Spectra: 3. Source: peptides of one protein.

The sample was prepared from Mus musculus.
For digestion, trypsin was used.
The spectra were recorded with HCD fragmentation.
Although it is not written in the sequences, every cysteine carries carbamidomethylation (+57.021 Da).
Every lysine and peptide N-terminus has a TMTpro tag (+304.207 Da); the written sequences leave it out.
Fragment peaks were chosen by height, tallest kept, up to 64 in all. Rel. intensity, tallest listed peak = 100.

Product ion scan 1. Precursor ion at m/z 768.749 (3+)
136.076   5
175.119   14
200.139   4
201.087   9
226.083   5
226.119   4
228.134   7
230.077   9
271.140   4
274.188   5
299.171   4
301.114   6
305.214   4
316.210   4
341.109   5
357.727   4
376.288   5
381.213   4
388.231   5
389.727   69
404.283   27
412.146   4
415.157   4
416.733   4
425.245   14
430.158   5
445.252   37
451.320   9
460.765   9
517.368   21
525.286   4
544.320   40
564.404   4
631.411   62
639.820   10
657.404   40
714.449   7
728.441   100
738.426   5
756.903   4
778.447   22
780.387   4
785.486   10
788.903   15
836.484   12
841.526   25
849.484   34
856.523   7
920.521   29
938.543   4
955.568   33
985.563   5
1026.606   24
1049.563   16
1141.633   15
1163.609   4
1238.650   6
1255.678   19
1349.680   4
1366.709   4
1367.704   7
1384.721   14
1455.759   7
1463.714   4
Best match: VLNM(+15.99)AAENDANIAIVGNVR (confident)
Explained peaks: y1 +R at 175.119; y2 +V at 274.188; y3 +N at 388.231; y4 +G at 445.252; y5 +V at 544.320; y6 +I at 657.404; y7 +A at 728.441; y8 +I at 841.526; y9 +N at 955.568; y10 +A at 1026.606; y11 +D at 1141.633; y12 +N at 1255.678; y13 +E at 1384.721; y14 +A at 1455.759; b1 +V at 404.283; b2 +L at 517.368; b3 +N at 631.411; b4 +M(+15.99) at 778.447; b5 +A at 849.484; b6 +A at 920.521; b7 +E at 1049.563; b8 +N at 1163.609; b10 +DA at 1349.680; b11 +N at 1463.714; y9-NH3 at 938.543; y12-NH3 at 1238.650; y13-H2O at 1366.709; y13-NH3 at 1367.704; b4-CH4SO at 714.449; b5-CH4SO at 785.486; b6-CH4SO at 856.523; b7-CH4SO at 985.563; a1 at 376.288; int. LN-CO at 200.139; int. AE at 201.087; int. LN at 228.134; int. ND at 230.077; int. VGN at 271.140; int. ANI at 299.171; int. NDA at 301.114; int. NDAN at 415.157; int. AEND at 430.158; cleaved tag at 305.214

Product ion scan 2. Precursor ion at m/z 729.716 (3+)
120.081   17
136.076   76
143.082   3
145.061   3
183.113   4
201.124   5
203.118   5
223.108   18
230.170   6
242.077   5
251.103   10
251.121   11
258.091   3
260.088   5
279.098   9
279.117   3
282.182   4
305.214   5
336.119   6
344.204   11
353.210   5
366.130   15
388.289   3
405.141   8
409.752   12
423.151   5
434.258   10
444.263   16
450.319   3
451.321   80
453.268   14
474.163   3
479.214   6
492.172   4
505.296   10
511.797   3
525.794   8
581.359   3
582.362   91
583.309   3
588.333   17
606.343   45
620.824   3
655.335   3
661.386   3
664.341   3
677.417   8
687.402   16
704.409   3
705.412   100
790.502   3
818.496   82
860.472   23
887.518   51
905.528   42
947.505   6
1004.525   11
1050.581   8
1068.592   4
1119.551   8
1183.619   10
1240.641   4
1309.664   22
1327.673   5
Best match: EATVLSYDGSMFMK (confident)
Explained peaks: y1 +K at 451.321; y2 +M at 582.362; y4 +MF at 860.472; y5 +S at 947.505; y6 +G at 1004.525; y7 +D at 1119.551; b1 +E at 434.258; b2 +A at 505.296; b3 +T at 606.343; b4 +V at 705.412; b5 +L at 818.496; b6 +S at 905.528; b7 +Y at 1068.592; b8 +D at 1183.619; b9 +G at 1240.641; b10 +S at 1327.673; b3-H2O at 588.333; b4-H2O at 687.402; b6-H2O at 887.518; b7-H2O at 1050.581; b10-H2O at 1309.664; a4 at 677.417; a5 at 790.502; int. GS at 145.061; int. TV-H2O at 183.113; int. TV at 201.124; int. SY-CO at 223.108; int. DGS-H2O at 242.077; int. SY at 251.103; int. MF-CO at 251.121; int. DGS at 260.088; int. YD at 279.098; int. MF at 279.117; int. YDG at 336.119; int. SYD at 366.130; int. SYDG at 423.151; int. LSYD at 479.214; immonium F at 120.081; immonium Y at 136.076; cleaved tag at 305.214

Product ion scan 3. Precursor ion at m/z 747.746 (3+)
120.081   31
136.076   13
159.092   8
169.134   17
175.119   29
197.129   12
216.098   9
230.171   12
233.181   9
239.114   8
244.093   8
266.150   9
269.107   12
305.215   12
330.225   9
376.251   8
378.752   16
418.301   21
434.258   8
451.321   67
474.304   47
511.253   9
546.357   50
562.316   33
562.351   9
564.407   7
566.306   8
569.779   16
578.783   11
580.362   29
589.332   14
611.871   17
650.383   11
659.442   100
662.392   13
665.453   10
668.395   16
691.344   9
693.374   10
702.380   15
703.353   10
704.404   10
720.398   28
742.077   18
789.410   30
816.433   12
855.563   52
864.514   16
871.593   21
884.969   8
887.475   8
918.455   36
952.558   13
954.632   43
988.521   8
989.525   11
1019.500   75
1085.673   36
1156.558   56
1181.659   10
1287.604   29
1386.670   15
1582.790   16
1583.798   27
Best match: IQLPVVMHTEAEDVSLR (confident)
Explained peaks: y1 +R at 175.119; y4 +VSL at 474.304; y5 +D at 589.332; y7 +AE at 789.410; y8 +E at 918.455; y9 +T at 1019.500; y10 +H at 1156.558; y10 2+ at 578.783; y11 +M at 1287.604; y12 +V at 1386.670; y14 +PV at 1582.790; b1 +I at 418.301; b2 +Q at 546.357; b3 +L at 659.442; b5 +PV at 855.563; b6 +V at 954.632; b7 +M at 1085.673; b8 2+ +H at 611.871; b9 2+ +T at 662.392; y10-H2O 2+ at 569.779; p-NH3 3+ at 742.077; int. PV-CO at 169.134; int. PV at 197.129; int. HT at 239.114; int. MH at 269.107; cleaved tag at 305.215; y14 13C at 1583.798

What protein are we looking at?
Neurexin-1 (Nrxn1, Q9CS84).